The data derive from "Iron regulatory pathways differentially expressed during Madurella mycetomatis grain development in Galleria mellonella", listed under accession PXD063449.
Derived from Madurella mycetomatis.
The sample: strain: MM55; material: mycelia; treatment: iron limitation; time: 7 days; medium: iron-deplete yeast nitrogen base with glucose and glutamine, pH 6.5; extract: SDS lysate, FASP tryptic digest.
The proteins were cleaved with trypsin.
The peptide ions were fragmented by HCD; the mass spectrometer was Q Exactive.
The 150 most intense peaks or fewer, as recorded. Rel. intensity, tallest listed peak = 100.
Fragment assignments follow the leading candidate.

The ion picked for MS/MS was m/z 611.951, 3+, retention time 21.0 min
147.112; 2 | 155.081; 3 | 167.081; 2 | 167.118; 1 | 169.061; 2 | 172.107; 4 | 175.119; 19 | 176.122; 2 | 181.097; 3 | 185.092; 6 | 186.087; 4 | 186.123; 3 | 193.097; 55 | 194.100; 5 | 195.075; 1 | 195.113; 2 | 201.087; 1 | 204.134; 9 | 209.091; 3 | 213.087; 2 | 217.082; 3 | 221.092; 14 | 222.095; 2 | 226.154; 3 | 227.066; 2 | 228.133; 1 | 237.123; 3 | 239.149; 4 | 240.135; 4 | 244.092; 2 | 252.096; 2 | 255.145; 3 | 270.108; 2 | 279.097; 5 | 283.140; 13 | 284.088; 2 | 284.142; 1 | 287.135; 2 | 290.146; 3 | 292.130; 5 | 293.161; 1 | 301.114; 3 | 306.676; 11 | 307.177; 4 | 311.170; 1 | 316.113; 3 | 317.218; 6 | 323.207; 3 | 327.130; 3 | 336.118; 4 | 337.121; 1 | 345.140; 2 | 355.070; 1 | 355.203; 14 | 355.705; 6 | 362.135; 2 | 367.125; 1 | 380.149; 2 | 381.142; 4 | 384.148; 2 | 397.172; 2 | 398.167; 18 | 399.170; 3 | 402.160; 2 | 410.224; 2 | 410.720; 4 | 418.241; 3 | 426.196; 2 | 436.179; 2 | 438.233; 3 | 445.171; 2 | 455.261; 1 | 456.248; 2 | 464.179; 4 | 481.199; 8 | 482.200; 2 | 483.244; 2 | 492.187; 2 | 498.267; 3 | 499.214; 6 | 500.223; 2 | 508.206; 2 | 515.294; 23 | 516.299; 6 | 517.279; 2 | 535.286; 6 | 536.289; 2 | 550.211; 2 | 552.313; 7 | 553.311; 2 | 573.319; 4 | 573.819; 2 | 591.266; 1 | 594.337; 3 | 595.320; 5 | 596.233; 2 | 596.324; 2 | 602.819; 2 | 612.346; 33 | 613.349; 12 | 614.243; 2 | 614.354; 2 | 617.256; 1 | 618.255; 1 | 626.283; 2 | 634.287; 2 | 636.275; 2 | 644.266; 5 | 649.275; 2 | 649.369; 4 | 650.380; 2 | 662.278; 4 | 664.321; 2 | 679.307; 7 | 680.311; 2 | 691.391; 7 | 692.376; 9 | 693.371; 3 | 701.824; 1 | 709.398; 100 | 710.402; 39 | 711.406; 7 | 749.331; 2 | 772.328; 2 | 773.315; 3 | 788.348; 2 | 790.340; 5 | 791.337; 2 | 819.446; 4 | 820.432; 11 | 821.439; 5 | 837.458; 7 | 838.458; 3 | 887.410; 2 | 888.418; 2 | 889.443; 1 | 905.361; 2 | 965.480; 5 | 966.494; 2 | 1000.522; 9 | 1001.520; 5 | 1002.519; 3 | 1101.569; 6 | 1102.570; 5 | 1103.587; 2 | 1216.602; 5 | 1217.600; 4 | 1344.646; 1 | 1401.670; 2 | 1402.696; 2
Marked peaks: 175.12 y1, 290.15 y2, 418.24 y3, 515.29 y4, 306.68 y5++, 709.40 y6, 355.20 y6++, 837.46 y7, 1000.52 y8, 1101.57 y9, 1216.60 y10, 1344.65 y11, 1401.67 y12, 221.09 b2, 336.12 b3, 498.27 y4-NH3, 594.34 y5-H2O, 595.32 y5-NH3, 691.39 y6-H2O, 692.38 y6-NH3, 819.45 y7-H2O, 820.43 y7-NH3, 410.22 y7-H2O++, 410.72 y7-NH3++, 664.32 y11-NH3++, 193.10 a2, 155.08 internal-PG, 167.12 internal-PP-CO, 185.09 internal-DP-CO, 186.09 internal-GQ, 195.11 internal-PP, 213.09 internal-DP, 217.08 internal-DT, 226.15 internal-PK, 244.09 internal-QD, 270.11 internal-DPG, 279.10 internal-YD, 283.14 internal-PGQ, 292.13 internal-YQ, 301.11 internal-GQD, 323.21 internal-PPK, 327.13 internal-QDT-H2O, 345.14 internal-QDT, 398.17 internal-DPGQ, 402.16 internal-GQDT, 438.23 internal-PPKD, 499.21 internal-PGQDT, 508.21 internal-QDTY, 535.29 internal-PPPKD, 662.28 internal-PGQDTY, 176.12 y1 iso1, 194.10 a2 iso1, 222.10 b2 iso1, 284.14 internal-PGQ iso1, 307.18 y5++ iso1, 337.12 b3 iso1, 355.71 y6++ iso1, 399.17 internal-DPGQ iso1, 516.30 y4 iso1, 536.29 internal-PPPKD iso1, 596.32 y5-NH3 iso1, 710.40 y6 iso1, 711.41 y6 iso2, 821.44 y7-NH3 iso1, 838.46 y7 iso1, 1001.52 y8 iso1, 1002.52 y8 iso2, 1102.57 y9 iso1, 1217.60 y10 iso1
Peptide matches:
#1 GYDPGQDTYQPPPKDR | 99%
Mods: none
Elemental formula: C80H116N22O28
Matched intensity: 68%
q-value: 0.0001
From protein: Aconitate hydratase, mitochondrial (MMYC01_203991, A0A175W3J0)
Location: 542-557
Species: Madurella mycetomatis
Neutral mass: 1832.831 Da